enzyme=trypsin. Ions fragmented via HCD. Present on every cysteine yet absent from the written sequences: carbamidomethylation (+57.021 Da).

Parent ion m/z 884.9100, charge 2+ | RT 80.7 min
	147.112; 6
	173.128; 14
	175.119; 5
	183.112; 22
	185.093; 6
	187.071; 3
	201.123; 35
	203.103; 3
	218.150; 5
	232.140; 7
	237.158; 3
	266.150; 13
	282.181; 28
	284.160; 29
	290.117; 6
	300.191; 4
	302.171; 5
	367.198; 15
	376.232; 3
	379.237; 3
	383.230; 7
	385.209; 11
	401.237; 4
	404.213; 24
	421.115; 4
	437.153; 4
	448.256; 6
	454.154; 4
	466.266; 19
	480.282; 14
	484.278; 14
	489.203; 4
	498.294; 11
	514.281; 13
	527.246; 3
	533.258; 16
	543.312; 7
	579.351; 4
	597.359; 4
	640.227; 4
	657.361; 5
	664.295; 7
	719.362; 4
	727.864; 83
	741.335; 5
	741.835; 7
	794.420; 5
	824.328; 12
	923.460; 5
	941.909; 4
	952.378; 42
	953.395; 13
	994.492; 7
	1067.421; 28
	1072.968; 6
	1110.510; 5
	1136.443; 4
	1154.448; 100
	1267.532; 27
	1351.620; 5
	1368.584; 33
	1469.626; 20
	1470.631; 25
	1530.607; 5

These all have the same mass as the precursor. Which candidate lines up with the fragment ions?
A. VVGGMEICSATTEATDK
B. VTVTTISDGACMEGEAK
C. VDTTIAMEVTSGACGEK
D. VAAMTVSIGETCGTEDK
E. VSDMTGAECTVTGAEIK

Candidate B.

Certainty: very strong
Annotated peaks:
mz,ion
147.112,y_1
173.128,a_2
183.112,b_2-18
185.093,TT-18 internal
187.071,EG internal
201.123,b_2
203.103,TT internal
218.150,y_2
282.181,b_3-18
284.160,TVT-18 internal
300.191,b_3
302.171,TVT internal
383.230,b_4-18
401.237,b_4
404.213,y_4
484.278,b_5-18
533.258,y_5
597.359,b_6-18
664.295,y_6
824.328,y_7
952.378,y_9
1067.421,y_10
1136.443,y_11-18
1154.448,y_11
1267.532,y_12
1368.584,y_13
1469.626,y_14
1470.631,y_14 isotope